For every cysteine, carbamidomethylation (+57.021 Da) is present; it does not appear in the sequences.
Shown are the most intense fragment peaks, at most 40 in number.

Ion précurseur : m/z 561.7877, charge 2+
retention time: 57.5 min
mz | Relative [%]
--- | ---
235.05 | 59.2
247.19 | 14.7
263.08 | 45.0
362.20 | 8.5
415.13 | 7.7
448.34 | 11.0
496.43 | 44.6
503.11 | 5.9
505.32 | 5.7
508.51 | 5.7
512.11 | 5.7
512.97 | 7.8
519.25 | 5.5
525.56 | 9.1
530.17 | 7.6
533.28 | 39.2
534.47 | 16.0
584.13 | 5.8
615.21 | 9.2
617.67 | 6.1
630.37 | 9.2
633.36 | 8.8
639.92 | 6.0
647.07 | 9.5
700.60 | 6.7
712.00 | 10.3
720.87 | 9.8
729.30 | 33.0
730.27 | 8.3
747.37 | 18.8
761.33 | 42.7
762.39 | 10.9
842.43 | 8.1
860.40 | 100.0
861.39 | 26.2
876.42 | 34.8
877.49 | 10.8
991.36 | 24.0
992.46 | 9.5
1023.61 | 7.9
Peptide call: VYVKQEEDL, probability 99%
Modifications: none
Precursor mass error: +0.3 ppm
Share of listed intensity explained: 75%
Bond coverage: 8 of 8
Source protein: Condensin complex subunit 3 (cnd3, Q10429)
Organism: Schizosaccharomyces pombe
Fragment ions: 235.05 [a2+], 247.19 [y2+], 263.08 [b2+], 362.20 [b3+], 496.43 [b8++], 505.32 [y4+], 512.11 [y8++], 615.21 [y5-H2O+], 633.36 [y5+], 729.30 [b6-H2O+], 730.27 [b6-H2O+ isotope], 747.37 [b6+], 761.33 [y6+], 762.39 [y6+ isotope], 842.43 [y7-H2O+], 860.40 [y7+], 861.39 [y7+ isotope], 876.42 [b7+], 877.49 [b7+ isotope], 991.36 [b8+], 992.46 [b8+ isotope], 1023.61 [y8+]

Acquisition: Species: Schizosaccharomyces pombe OY26. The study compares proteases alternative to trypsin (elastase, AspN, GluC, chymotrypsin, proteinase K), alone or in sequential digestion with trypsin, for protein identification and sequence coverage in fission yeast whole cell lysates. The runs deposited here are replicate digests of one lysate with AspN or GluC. Experimental condition: strain: oy26; material: whole cell lysate; extract: in-gel digest with GluC. Digestion protease: Glu-C. Instrument: LTQ Orbitrap Elite (fragmentation by CID). Low-resolution MS/MS; allow 0.5 m/z on fragment masses.